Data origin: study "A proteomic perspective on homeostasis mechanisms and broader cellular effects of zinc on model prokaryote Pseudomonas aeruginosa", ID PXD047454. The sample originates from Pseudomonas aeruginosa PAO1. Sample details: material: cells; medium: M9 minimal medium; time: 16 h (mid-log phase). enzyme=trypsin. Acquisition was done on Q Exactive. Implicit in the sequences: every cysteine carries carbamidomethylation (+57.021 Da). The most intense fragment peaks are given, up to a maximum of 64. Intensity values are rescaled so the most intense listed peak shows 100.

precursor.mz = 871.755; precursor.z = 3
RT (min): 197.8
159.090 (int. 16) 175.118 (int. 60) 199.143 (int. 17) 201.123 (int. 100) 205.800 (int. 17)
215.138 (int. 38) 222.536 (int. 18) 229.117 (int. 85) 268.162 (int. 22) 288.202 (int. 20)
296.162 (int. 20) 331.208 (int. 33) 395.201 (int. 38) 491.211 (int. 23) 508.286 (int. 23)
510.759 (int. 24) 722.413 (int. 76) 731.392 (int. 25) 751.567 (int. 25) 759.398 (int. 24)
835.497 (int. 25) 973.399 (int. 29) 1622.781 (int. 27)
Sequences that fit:
1) VEFDPDGNITDANENFLTLLGYR | 0.90
Chemical formula: C116H173N29O40
Intensity explained: 60%
Bonds covered: 7 of 22
Source protein: Biofilm dispersion protein BdlA (bdlA, Q9I3S1)
Position in protein: 11-33
Taxon: Pseudomonas aeruginosa
Peak identities:
175.118	y1
201.123	a2
215.138	int IT
229.117	b2
395.201	y3
491.211	b4
508.286	y4
722.413	y6
835.497	y7